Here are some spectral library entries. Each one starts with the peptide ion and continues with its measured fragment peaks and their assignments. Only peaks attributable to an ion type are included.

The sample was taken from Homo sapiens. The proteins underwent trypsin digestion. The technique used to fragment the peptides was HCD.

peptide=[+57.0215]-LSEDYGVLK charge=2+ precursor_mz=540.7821
84.045 2 E-H2O immonium
84.081 5 K-NH3 immonium
86.097 23 L/I immonium
102.055 3 E immonium
129.102 8 y1-H2O
130.086 3 y1-NH3
136.075 4 Y immonium
143.118 100 a1
147.113 6 y1
230.150 3 a2
240.134 1 b2-H2O
242.186 2 y2-H2O
258.144 2 b2
260.197 7 y2
320.160 2 int. YGV
332.109 2 int. SED
336.118 2 int. DYG
359.265 2 y3
416.286 4 y4
435.187 2 int. DYGV
465.161 1 int. EDYG
579.349 7 y5
694.376 4 y6
823.418 7 y7
910.452 11 y8
Est. probability: 90%

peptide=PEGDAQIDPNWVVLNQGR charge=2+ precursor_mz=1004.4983
175.119 7 y1
199.108 16 a2
227.102 15 b2
232.140 6 y2
284.124 10 b3
315.129 4 int. DAQ
360.198 6 y3
372.150 5 int. GDAQ
381.140 5 b4-H2O
399.151 28 b4
442.193 4 a5
470.188 13 b5
474.241 12 y4
580.235 7 b6-H2O
587.326 20 y5
598.246 26 b6
683.335 5 a7
686.391 19 y6
711.330 11 b7
785.460 12 y7
826.357 25 b8
1182.636 100 y10
1297.662 31 y11
1322.600 5 b12
1410.737 13 y12
1538.802 6 y13
Est. probability: 99%

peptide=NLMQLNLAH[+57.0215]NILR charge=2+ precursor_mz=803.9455
175.119 41 y1
200.139 100 a2
228.134 85 b2
242.150 9 int. QL
260.106 20 int. MQ
359.175 32 b3
373.190 12 int. LMQ
487.232 13 b4
515.330 23 y4
709.407 41 y5
780.441 37 y6
893.535 20 y7
1007.577 55 y8
1120.664 38 y9
1231.677 10 y10-NH3
1248.708 26 y10
1379.752 16 y11
Est. probability: 90%